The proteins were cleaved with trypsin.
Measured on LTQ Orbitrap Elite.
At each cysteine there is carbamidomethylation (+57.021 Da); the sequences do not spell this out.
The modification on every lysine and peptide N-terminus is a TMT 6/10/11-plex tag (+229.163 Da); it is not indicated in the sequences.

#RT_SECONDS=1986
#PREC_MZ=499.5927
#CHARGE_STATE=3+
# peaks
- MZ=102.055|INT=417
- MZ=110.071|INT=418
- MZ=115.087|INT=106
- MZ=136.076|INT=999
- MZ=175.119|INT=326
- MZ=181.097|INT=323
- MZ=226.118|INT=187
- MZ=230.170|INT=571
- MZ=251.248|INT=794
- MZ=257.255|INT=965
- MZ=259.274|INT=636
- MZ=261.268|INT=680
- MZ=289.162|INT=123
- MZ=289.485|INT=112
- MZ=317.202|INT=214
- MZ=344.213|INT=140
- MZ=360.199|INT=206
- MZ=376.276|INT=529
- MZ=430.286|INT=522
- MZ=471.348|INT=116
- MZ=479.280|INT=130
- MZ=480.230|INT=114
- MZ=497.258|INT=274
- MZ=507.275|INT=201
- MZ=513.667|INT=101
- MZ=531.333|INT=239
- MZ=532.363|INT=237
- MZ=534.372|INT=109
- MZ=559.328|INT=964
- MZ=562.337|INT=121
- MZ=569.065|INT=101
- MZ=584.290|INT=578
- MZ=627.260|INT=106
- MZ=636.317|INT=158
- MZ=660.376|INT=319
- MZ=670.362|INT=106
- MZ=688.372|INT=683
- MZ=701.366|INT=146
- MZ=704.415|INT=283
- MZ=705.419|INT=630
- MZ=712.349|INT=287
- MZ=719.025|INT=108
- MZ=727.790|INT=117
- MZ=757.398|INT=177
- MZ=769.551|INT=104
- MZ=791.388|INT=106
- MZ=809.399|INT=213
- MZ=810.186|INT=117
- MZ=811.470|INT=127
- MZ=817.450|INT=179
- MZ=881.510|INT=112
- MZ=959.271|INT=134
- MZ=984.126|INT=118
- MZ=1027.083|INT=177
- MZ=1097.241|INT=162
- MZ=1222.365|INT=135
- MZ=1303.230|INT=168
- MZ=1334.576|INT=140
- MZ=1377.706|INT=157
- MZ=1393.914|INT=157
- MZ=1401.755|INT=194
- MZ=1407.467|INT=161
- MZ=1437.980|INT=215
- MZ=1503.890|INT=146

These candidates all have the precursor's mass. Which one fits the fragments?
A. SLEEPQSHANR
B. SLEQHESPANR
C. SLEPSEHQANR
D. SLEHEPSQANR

(A)
Looking at matched b and y ions, we get 11 for A, 6 for B, 6 for C and 6 for D.

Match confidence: confident
Ions assigned: y1 at 175.119 | y2 at 289.162 | y3 at 360.199 | y4 at 497.258 | y5 at 584.290 | y6 at 712.349 | y7 at 809.399 | b1 at 317.202 | b2 at 430.286 | b3 at 559.328 | b4 at 688.372 | y4-NH3 at 480.230 | y7-H2O at 791.388 | b4-H2O at 670.362 | a3 at 531.333 | a4 at 660.376 | imm. E at 102.055 | imm. H at 110.071 | whole tag at 230.170